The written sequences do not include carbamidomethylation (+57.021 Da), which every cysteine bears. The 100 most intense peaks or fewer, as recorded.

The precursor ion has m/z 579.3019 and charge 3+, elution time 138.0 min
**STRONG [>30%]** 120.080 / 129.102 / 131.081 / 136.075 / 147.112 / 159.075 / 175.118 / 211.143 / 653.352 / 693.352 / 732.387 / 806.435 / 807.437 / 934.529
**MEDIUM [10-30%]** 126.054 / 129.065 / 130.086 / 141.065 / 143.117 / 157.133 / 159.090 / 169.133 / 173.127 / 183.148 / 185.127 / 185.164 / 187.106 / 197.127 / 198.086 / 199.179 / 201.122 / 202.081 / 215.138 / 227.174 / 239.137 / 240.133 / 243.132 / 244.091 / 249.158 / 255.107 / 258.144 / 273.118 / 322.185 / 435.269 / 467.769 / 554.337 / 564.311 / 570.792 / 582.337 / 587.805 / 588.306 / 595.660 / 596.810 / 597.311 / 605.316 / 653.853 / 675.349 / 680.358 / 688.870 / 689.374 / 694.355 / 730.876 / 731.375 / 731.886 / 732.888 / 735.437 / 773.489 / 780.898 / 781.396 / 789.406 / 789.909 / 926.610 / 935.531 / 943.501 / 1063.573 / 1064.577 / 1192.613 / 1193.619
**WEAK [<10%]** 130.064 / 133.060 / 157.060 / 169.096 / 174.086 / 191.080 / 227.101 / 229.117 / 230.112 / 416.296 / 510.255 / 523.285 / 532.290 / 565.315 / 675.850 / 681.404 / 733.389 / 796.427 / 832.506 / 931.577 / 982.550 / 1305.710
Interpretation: GTNSALEEKLEELFR
Confidence: 0.99
Mods: none
Calculated monoisotopic mass: 1734.8788 Da
Intensity explained: 58%
Bond coverage: 13 of 14
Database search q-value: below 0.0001
Neutral mass: 1734.884 Da
Order not fixed by the main ion series: G1-T2
Assignments: y1 at 175.118 | y2 at 322.185 | y3 at 435.269 | y4 at 564.311 | y5 at 693.352 | y6 at 806.435 | y7 at 934.529 | y7++ at 467.769 | y8 at 1063.573 | y8++ at 532.290 | y9 at 1192.613 | y9++ at 596.810 | y10++ at 653.352 | y11++ at 688.870 | y12++ at 732.387 | y13++ at 789.406 | b2 at 159.075 | b3 at 273.118 | y5-H2O at 675.349 | y8-H2O++ at 523.285 | y9-H2O++ at 587.805 | y11-NH3++ at 680.358 | y13-NH3++ at 780.898 | b2-H2O at 141.065 | b3-H2O at 255.107 | a2 at 131.081 | int(AL-CO) at 157.133 | int(NS-CO) at 174.086 | int(AL) at 185.127 | int(NS) at 202.081 | int(LE-CO) at 215.138 | int(EK-H2O) at 240.133 | int(LE) at 243.132 | int(EK) at 258.144 | immonium F at 120.080 | y4 iso1 at 565.315 | y9-H2O++ iso1 at 588.306 | y9++ iso1 at 597.311 | y10++ iso1 at 653.853 | y11++ iso1 at 689.374 | y5 iso1 at 694.355 | y12++ iso1 at 732.888 | y12++ iso2 at 733.389 | y13-NH3++ iso1 at 781.396 | y13++ iso1 at 789.909 | y6 iso1 at 807.437 | y7 iso1 at 935.531 | y8 iso1 at 1064.577 | y9 iso1 at 1193.619

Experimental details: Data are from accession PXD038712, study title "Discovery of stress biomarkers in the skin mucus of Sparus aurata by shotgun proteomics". Organism of origin: Sparus aurata. Sample details: material: skin mucus; treatment: hypoxia. The protein sample was treated with trypsin for digestion. Run on Q Exactive.